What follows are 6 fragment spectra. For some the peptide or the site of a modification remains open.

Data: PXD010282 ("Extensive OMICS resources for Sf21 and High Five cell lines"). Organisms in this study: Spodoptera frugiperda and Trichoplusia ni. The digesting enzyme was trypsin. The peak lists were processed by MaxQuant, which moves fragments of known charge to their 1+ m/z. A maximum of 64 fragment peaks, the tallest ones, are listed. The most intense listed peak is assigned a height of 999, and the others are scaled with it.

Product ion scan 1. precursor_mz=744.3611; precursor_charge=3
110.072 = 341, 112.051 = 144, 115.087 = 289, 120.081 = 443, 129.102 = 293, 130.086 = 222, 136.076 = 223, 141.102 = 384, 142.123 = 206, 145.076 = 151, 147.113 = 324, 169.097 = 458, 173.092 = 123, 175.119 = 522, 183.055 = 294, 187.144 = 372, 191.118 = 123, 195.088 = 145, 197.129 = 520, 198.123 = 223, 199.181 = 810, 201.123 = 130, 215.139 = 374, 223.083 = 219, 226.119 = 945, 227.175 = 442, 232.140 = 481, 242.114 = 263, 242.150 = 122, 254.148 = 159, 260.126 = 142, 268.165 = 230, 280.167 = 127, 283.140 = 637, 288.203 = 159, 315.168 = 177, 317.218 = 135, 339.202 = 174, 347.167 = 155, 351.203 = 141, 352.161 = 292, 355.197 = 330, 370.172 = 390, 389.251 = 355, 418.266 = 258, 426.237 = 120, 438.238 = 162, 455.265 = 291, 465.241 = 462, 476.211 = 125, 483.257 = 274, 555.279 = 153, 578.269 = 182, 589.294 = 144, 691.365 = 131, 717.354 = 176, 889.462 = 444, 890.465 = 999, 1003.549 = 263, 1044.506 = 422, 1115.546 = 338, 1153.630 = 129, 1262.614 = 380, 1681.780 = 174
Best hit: LTASLPQLDDSEM(ox)C(cam)HVTGIK - 0.60
Peaks accounted for:
110.072 = 341 imm(H), 112.051 = 144 unknown, 115.087 = 289 unknown, 120.081 = 443 unknown, 129.102 = 293 y1-H2O+, 130.086 = 222 y1-NH3+, 136.076 = 223 unknown, 141.102 = 384 unknown, 142.123 = 206 unknown, 145.076 = 151 unknown, 147.113 = 324 y1+, 169.097 = 458 unknown, 173.092 = 123 unknown, 175.119 = 522 unknown, 183.055 = 294 unknown, 187.144 = 372 a2+, 191.118 = 123 unknown, 195.088 = 145 unknown, 197.129 = 520 b2-H2O+, 198.123 = 223 unknown, 199.181 = 810 unknown, 201.123 = 130 y4-NH3++, 215.139 = 374 b2+, 223.083 = 219 unknown, 226.119 = 945 unknown, 227.175 = 442 unknown, 232.140 = 481 unknown, 242.114 = 263 unknown, 242.150 = 122 unknown, 254.148 = 159 unknown, 260.126 = 142 unknown, 268.165 = 230 b3-H2O+, 280.167 = 127 unknown, 283.140 = 637 unknown, 288.203 = 159 unknown, 315.168 = 177 unknown, 317.218 = 135 y3+, 339.202 = 174 unknown, 347.167 = 155 unknown, 351.203 = 141 unknown, 352.161 = 292 unknown, 355.197 = 330 b4-H2O+, 370.172 = 390 unknown, 389.251 = 355 unknown, 418.266 = 258 y4+, 426.237 = 120 unknown, 438.238 = 162 unknown, 455.265 = 291 unknown, 465.241 = 462 unknown, 476.211 = 125 unknown, 483.257 = 274 unknown, 555.279 = 153 unknown, 578.269 = 182 unknown, 589.294 = 144 unknown, 691.365 = 131 unknown, 717.354 = 176 unknown, 889.462 = 444 unknown, 890.465 = 999 unknown, 1003.549 = 263 unknown, 1044.506 = 422 unknown, 1115.546 = 338 unknown, 1153.630 = 129 unknown, 1262.614 = 380 unknown, 1681.780 = 174 y15-CH4SO+

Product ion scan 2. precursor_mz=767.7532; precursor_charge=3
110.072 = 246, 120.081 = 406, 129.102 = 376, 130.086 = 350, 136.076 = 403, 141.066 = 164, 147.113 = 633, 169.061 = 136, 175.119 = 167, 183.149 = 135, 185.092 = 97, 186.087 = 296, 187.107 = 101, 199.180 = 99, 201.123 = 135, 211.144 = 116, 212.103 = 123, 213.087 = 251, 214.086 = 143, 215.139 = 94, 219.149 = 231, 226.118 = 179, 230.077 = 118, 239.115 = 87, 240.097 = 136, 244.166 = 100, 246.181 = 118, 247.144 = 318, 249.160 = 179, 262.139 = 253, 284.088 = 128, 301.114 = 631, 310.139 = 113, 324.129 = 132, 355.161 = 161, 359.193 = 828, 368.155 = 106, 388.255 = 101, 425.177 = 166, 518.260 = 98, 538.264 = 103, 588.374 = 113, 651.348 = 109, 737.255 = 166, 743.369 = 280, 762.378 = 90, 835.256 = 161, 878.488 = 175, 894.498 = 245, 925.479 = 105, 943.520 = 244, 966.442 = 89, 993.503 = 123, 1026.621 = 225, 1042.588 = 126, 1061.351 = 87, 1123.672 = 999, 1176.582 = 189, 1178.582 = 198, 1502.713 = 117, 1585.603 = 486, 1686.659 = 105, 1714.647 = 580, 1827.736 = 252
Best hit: ANDVQLLTHADPPDLLSIAAVK - 0.90
Peaks accounted for:
110.072 = 246 imm(H), 120.081 = 406 unknown, 129.102 = 376 y1-H2O+, 130.086 = 350 y1-NH3+, 136.076 = 403 unknown, 141.066 = 164 unknown, 147.113 = 633 y1+, 169.061 = 136 b2-NH3+, 175.119 = 167 unknown, 183.149 = 135 unknown, 185.092 = 97 unknown, 186.087 = 296 b2+, 187.107 = 101 unknown, 199.180 = 99 unknown, 201.123 = 135 unknown, 211.144 = 116 unknown, 212.103 = 123 unknown, 213.087 = 251 unknown, 214.086 = 143 unknown, 215.139 = 94 unknown, 219.149 = 231 unknown, 226.118 = 179 unknown, 230.077 = 118 unknown, 239.115 = 87 unknown, 240.097 = 136 unknown, 244.166 = 100 unknown, 246.181 = 118 y2+, 247.144 = 318 unknown, 249.160 = 179 unknown, 262.139 = 253 unknown, 284.088 = 128 b3-NH3+, 301.114 = 631 b3+, 310.139 = 113 int DPP, 324.129 = 132 int HAD, 355.161 = 161 unknown, 359.193 = 828 unknown, 368.155 = 106 unknown, 388.255 = 101 y4+, 425.177 = 166 int THAD, 518.260 = 98 unknown, 538.264 = 103 unknown, 588.374 = 113 y6+, 651.348 = 109 unknown, 737.255 = 166 unknown, 743.369 = 280 unknown, 762.378 = 90 unknown, 835.256 = 161 unknown, 878.488 = 175 unknown, 894.498 = 245 unknown, 925.479 = 105 unknown, 943.520 = 244 unknown, 966.442 = 89 unknown, 993.503 = 123 unknown, 1026.621 = 225 y10+, 1042.588 = 126 unknown, 1061.351 = 87 unknown, 1123.672 = 999 y11+, 1176.582 = 189 unknown, 1178.582 = 198 b11+, 1502.713 = 117 unknown, 1585.603 = 486 unknown, 1686.659 = 105 unknown, 1714.647 = 580 unknown, 1827.736 = 252 unknown

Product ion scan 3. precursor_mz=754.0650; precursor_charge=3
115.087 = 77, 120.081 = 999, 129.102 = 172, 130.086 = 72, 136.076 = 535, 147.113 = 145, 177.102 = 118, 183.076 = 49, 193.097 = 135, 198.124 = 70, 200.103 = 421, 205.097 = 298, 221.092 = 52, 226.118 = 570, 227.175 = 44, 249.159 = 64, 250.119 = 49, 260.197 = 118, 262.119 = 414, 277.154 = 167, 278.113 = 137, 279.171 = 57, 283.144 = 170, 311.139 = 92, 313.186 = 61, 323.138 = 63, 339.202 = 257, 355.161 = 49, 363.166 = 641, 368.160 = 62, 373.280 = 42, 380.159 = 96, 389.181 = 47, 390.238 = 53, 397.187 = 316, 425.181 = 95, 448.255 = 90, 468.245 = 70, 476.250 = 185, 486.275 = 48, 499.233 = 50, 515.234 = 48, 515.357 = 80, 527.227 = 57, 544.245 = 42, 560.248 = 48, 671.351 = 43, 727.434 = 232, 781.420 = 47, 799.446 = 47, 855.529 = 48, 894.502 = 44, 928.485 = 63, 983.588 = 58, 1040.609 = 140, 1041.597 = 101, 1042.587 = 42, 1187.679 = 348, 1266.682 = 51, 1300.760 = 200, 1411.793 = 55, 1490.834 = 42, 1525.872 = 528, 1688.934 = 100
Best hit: FGGYFYPQIFGGAKPDAALLK - 0.99
Peaks accounted for:
115.087 = 77 unknown, 120.081 = 999 imm(F), 129.102 = 172 y1-H2O+, 130.086 = 72 y1-NH3+, 136.076 = 535 imm(Y), 147.113 = 145 y1+, 177.102 = 118 a2+, 183.076 = 49 unknown, 193.097 = 135 int GY-CO, 198.124 = 70 int PQ-CO, 200.103 = 421 unknown, 205.097 = 298 b2+, 221.092 = 52 int GY, 226.118 = 570 int PQ, 227.175 = 44 int LL, 249.159 = 64 unknown, 250.119 = 49 unknown, 260.197 = 118 y2+, 262.119 = 414 b3+, 277.154 = 167 unknown, 278.113 = 137 int GGY, 279.171 = 57 unknown, 283.144 = 170 int YF-CO, 311.139 = 92 int YF, 313.186 = 61 unknown, 323.138 = 63 unknown, 339.202 = 257 int PQI, 355.161 = 49 int PDAA, 363.166 = 641 unknown, 368.160 = 62 int GYF, 373.280 = 42 y3+, 380.159 = 96 unknown, 389.181 = 47 int YPQ, 390.238 = 53 unknown, 397.187 = 316 a4+, 425.181 = 95 b4+, 448.255 = 90 unknown, 468.245 = 70 int PDAAL, 476.250 = 185 unknown, 486.275 = 48 unknown, 499.233 = 50 unknown, 515.234 = 48 unknown, 515.357 = 80 y5+, 527.227 = 57 unknown, 544.245 = 42 unknown, 560.248 = 48 unknown, 671.351 = 43 unknown, 727.434 = 232 y7+, 781.420 = 47 unknown, 799.446 = 47 unknown, 855.529 = 48 y8+, 894.502 = 44 unknown, 928.485 = 63 unknown, 983.588 = 58 y10+, 1040.609 = 140 y11+, 1041.597 = 101 unknown, 1042.587 = 42 unknown, 1187.679 = 348 y12+, 1266.682 = 51 unknown, 1300.760 = 200 y13+, 1411.793 = 55 y14-NH3+, 1490.834 = 42 unknown, 1525.872 = 528 y15+, 1688.934 = 100 y16+

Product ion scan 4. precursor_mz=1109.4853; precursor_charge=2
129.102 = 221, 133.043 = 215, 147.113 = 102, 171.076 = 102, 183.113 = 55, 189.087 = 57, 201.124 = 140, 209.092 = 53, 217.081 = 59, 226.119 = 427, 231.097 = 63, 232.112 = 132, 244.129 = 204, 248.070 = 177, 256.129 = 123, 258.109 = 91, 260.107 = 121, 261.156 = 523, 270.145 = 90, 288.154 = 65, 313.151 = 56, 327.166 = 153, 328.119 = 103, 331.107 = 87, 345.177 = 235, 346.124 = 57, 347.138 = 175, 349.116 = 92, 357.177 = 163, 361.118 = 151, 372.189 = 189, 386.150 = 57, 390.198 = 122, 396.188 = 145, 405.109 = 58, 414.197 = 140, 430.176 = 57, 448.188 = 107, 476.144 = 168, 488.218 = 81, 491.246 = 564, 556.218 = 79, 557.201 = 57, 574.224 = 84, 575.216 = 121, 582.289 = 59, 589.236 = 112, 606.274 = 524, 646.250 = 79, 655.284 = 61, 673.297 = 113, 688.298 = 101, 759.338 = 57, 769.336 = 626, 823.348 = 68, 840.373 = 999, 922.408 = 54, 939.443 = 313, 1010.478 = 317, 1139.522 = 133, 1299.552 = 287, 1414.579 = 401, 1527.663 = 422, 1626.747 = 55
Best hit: GSVTSC(cam)VLDC(cam)EAVAYDTENK - 0.99
Peaks accounted for:
129.102 = 221 y1-H2O+, 133.043 = 215 imm(C(cam)), 147.113 = 102 y1+, 171.076 = 102 int TS-H2O, 183.113 = 55 int VT-H2O, 189.087 = 57 int TS, 201.124 = 140 int VT, 209.092 = 53 unknown, 217.081 = 59 int DT, 226.119 = 427 b3-H2O+, 231.097 = 63 int TE, 232.112 = 132 int C(cam)V-CO, 244.129 = 204 b3+, 248.070 = 177 int SC(cam), 256.129 = 123 unknown, 258.109 = 91 unknown, 260.107 = 121 int C(cam)V, 261.156 = 523 y2+, 270.145 = 90 int SVT-H2O, 288.154 = 65 int SVT, 313.151 = 56 unknown, 327.166 = 153 b4-H2O+, 328.119 = 103 unknown, 331.107 = 87 int TSC(cam)-H2O, 345.177 = 235 b4+, 346.124 = 57 int DTE, 347.138 = 175 int SC(cam)V, 349.116 = 92 int TSC(cam), 357.177 = 163 unknown, 361.118 = 151 int C(cam)EA, 372.189 = 189 y3-H2O+, 386.150 = 57 unknown, 390.198 = 122 y3+, 396.188 = 145 unknown, 405.109 = 58 int DC(cam)E, 414.197 = 140 b5-H2O+, 430.176 = 57 unknown, 448.188 = 107 int VTSC(cam), 476.144 = 168 int DC(cam)EA, 488.218 = 81 int C(cam)VLD, 491.246 = 564 y4+, 556.218 = 79 unknown, 557.201 = 57 unknown, 574.224 = 84 b6-H2O+, 575.216 = 121 unknown, 582.289 = 59 unknown, 589.236 = 112 unknown, 606.274 = 524 y5+, 646.250 = 79 unknown, 655.284 = 61 unknown, 673.297 = 113 b7-H2O+, 688.298 = 101 unknown, 759.338 = 57 unknown, 769.336 = 626 y6+, 823.348 = 68 y7-NH3+, 840.373 = 999 y7+, 922.408 = 54 y8-NH3+, 939.443 = 313 y8+, 1010.478 = 317 y9+, 1139.522 = 133 y10+, 1299.552 = 287 y11+, 1414.579 = 401 y12+, 1527.663 = 422 y13+, 1626.747 = 55 unknown

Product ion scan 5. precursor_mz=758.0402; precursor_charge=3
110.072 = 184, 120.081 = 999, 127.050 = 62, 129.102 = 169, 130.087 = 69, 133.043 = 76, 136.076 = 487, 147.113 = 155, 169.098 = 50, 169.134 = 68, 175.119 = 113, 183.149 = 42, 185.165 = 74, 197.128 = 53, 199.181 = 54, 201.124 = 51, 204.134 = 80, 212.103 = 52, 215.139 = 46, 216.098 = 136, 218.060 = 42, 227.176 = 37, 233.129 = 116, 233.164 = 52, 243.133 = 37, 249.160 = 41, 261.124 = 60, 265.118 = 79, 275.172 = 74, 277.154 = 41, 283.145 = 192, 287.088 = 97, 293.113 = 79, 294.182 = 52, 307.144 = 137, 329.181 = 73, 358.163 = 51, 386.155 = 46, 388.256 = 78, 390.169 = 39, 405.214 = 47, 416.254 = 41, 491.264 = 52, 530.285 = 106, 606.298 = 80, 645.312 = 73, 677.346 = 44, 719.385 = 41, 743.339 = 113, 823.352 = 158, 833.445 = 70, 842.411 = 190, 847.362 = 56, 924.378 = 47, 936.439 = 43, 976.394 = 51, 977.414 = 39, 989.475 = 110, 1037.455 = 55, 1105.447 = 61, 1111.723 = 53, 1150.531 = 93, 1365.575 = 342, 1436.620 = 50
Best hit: C(cam)GPNSGLHIIIFDEIDAIC(cam)K - 0.90
Peaks accounted for:
110.072 = 184 imm(H), 120.081 = 999 imm(F), 127.050 = 62 unknown, 129.102 = 169 y1-H2O+, 130.087 = 69 y1-NH3+, 133.043 = 76 a1+, 136.076 = 487 unknown, 147.113 = 155 y1+, 169.098 = 50 unknown, 169.134 = 68 unknown, 175.119 = 113 unknown, 183.149 = 42 unknown, 185.165 = 74 unknown, 197.128 = 53 unknown, 199.181 = 54 unknown, 201.124 = 51 unknown, 204.134 = 80 unknown, 212.103 = 52 unknown, 215.139 = 46 unknown, 216.098 = 136 unknown, 218.060 = 42 b2+, 227.176 = 37 unknown, 233.129 = 116 unknown, 233.164 = 52 unknown, 243.133 = 37 unknown, 249.160 = 41 unknown, 261.124 = 60 unknown, 265.118 = 79 unknown, 275.172 = 74 unknown, 277.154 = 41 unknown, 283.145 = 192 unknown, 287.088 = 97 unknown, 293.113 = 79 unknown, 294.182 = 52 unknown, 307.144 = 137 y2+, 329.181 = 73 unknown, 358.163 = 51 int DEI, 386.155 = 46 unknown, 388.256 = 78 unknown, 390.169 = 39 unknown, 405.214 = 47 unknown, 416.254 = 41 unknown, 491.264 = 52 y4+, 530.285 = 106 unknown, 606.298 = 80 y5+, 645.312 = 73 unknown, 677.346 = 44 unknown, 719.385 = 41 unknown, 743.339 = 113 unknown, 823.352 = 158 b8+, 833.445 = 70 unknown, 842.411 = 190 unknown, 847.362 = 56 unknown, 924.378 = 47 unknown, 936.439 = 43 b9+, 976.394 = 51 unknown, 977.414 = 39 unknown, 989.475 = 110 unknown, 1037.455 = 55 unknown, 1105.447 = 61 unknown, 1111.723 = 53 unknown, 1150.531 = 93 unknown, 1365.575 = 342 unknown, 1436.620 = 50 unknown

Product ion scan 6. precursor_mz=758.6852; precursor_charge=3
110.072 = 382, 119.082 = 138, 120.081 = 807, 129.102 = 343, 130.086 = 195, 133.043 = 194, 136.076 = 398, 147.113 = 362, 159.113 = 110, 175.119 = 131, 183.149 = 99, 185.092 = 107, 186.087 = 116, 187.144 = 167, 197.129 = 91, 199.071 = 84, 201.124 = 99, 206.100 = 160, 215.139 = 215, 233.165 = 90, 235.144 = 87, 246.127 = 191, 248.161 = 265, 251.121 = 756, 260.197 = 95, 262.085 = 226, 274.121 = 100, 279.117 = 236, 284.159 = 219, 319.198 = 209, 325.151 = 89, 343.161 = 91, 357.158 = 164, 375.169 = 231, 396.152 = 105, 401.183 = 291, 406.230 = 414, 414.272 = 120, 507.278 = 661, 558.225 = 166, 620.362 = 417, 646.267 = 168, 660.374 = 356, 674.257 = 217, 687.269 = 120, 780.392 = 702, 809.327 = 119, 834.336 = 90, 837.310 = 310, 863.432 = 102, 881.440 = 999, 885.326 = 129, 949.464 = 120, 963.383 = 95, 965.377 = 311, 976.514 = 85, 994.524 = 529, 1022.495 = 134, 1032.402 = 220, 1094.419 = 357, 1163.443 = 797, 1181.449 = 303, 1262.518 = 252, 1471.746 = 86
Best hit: MFEEHYQESVLTC(cam)ITSATK - 0.99
Peaks accounted for:
110.072 = 382 imm(H), 119.082 = 138 unknown, 120.081 = 807 imm(F), 129.102 = 343 y1-H2O+, 130.086 = 195 y1-NH3+, 133.043 = 194 imm(C(cam)), 136.076 = 398 imm(Y), 147.113 = 362 y1+, 159.113 = 110 unknown, 175.119 = 131 unknown, 183.149 = 99 unknown, 185.092 = 107 unknown, 186.087 = 116 unknown, 187.144 = 167 int LT-CO, 197.129 = 91 int LT-H2O, 199.071 = 84 unknown, 201.124 = 99 unknown, 206.100 = 160 unknown, 215.139 = 215 int LT, 233.165 = 90 unknown, 235.144 = 87 unknown, 246.127 = 191 int C(cam)I-CO, 248.161 = 265 y2+, 251.121 = 756 a2+, 260.197 = 95 unknown, 262.085 = 226 int TC(cam), 274.121 = 100 int C(cam)I, 279.117 = 236 b2+, 284.159 = 219 unknown, 319.198 = 209 y3+, 325.151 = 89 unknown, 343.161 = 91 unknown, 357.158 = 164 int LTC(cam)-H2O, 375.169 = 231 int LTC(cam), 396.152 = 105 int EEH, 401.183 = 291 unknown, 406.230 = 414 y4+, 414.272 = 120 unknown, 507.278 = 661 y5+, 558.225 = 166 unknown, 620.362 = 417 y6+, 646.267 = 168 a5+, 660.374 = 356 unknown, 674.257 = 217 b5+, 687.269 = 120 unknown, 780.392 = 702 y7+, 809.327 = 119 unknown, 834.336 = 90 unknown, 837.310 = 310 unknown, 863.432 = 102 y8-H2O+, 881.440 = 999 y8+, 885.326 = 129 unknown, 949.464 = 120 unknown, 963.383 = 95 unknown, 965.377 = 311 b7+, 976.514 = 85 y9-H2O+, 994.524 = 529 y9+, 1022.495 = 134 unknown, 1032.402 = 220 unknown, 1094.419 = 357 b8+, 1163.443 = 797 b9-H2O+, 1181.449 = 303 b9+, 1262.518 = 252 b10-H2O+, 1471.746 = 86 unknown